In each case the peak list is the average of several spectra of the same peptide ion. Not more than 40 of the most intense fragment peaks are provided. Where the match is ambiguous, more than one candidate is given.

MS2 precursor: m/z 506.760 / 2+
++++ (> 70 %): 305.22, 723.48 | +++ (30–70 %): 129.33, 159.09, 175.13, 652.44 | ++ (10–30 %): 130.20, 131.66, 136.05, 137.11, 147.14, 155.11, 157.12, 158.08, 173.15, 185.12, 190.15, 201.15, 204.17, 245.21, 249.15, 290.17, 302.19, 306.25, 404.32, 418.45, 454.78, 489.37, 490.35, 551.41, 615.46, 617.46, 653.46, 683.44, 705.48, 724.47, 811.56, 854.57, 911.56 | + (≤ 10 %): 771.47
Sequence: TGMATFVTGK (firm)
Modifications: none
Theoretical neutral mass: 1011.5059 Da
Cleavages seen: 9 of 9
Order not shown by the fragments: none
Interpreted peaks: 147.14 y_1, 204.17 y_2, 305.22 y_3, 404.32 y_4, 551.41 y_5, 652.44 y_6, 723.48 y_7, 854.57 y_8, 911.56 y_9, 159.09 b_2, 290.17 b_3, 705.48 y_7-H2O, 653.46 y_6 M+1, 724.47 y_7 M+1

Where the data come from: The analysed material came from Zea mays. Peptide fragmentation: HCD. Low-resolution MS/MS; allow 0.5 m/z on fragment masses.